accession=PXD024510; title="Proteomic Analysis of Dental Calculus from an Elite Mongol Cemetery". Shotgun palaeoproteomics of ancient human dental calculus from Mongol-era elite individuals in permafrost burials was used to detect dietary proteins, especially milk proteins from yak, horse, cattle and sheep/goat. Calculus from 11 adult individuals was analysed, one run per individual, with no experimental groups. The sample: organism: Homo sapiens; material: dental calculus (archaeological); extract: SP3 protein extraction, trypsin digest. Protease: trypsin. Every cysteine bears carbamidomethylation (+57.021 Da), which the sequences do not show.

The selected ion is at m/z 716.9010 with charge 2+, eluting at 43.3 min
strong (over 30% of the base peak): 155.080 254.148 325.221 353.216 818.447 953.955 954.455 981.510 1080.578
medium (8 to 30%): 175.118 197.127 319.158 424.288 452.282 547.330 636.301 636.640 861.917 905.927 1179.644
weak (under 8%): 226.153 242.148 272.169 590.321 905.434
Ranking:
- GPVVVYGVDKFPR, 0.99
Mods: none; Elemental formula: C68H105N17O17; Calculated monoisotopic mass: 1431.7874 Da; Precursor error: +0.0 ppm; Intensity explained: 77%; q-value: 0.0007; Precursor neutral mass: 1431.787 Da
Fragment assignments: 175.118 = y1; 272.169 = y2; 547.330 = y4; 818.447 = y7; 981.510 = y8; 1080.578 = y9; 1179.644 = y10; 590.321 = y10 2+; 155.080 = b2; 254.148 = b3; 353.216 = b4; 452.282 = b5; 226.153 = a3; 325.221 = a4; 424.288 = a5; 197.127 = int(PV)